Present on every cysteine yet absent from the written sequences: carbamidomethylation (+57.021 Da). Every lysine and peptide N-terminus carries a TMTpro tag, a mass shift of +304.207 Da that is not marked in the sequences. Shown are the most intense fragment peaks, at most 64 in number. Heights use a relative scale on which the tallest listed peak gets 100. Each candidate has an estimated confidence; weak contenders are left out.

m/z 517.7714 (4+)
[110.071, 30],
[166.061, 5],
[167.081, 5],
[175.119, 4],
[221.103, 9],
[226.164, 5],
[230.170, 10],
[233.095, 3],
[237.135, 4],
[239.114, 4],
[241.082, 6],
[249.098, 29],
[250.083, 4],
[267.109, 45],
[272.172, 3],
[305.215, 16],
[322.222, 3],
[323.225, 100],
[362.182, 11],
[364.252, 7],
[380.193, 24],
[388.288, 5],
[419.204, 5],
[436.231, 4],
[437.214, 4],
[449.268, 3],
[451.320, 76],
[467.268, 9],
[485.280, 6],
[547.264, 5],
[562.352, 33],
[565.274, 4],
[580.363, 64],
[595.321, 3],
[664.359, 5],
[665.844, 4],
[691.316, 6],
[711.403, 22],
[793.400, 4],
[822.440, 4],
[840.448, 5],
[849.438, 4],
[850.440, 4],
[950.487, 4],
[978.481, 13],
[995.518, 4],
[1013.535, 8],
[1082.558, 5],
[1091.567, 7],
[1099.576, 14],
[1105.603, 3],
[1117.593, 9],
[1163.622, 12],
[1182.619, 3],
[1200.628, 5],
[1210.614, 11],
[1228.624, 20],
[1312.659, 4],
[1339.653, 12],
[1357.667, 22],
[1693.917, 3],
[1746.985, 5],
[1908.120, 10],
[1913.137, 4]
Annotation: {"451.320": "y1", "226.164": "y1++", "580.363": "y2", "711.403": "y3", "840.448": "y4", "1013.535": "b7", "1228.624": "b9", "1357.667": "b10", "562.352": "y2-H2O", "822.440": "y4-H2O", "950.487": "y5-H2O", "995.518": "b7-H2O", "1082.558": "b8-H2O", "1210.614": "b9-H2O", "1339.653": "b10-H2O", "1200.628": "a9", "436.231": "internal-HLGQ", "110.071": "imm. H", "305.215": "intact tag"}
Top hit: EHLGQGSSQEMEK 0.90
Precursor error: +0.6 ppm | Bond coverage: 5 of 12 | From protein: Secretogranin-2 (Scg2, P10362) | Residues: 551-563 | Protein's organism: Rattus norvegicus | Observed mass: 2067.056 Da | Stretches of unproven order: E1-S7, S8-Q9

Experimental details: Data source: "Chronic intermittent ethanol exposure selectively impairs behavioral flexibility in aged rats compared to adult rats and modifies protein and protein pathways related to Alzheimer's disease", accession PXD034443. The sample material stems from Rattus norvegicus. Conditions of this sample: material: hippocampus; time: young adult (8 weeks old at start); tmt mix: ethanol gavage and water gavage rats; fraction: 16. Proteolysis: trypsin. Spectra from Q Exactive HF.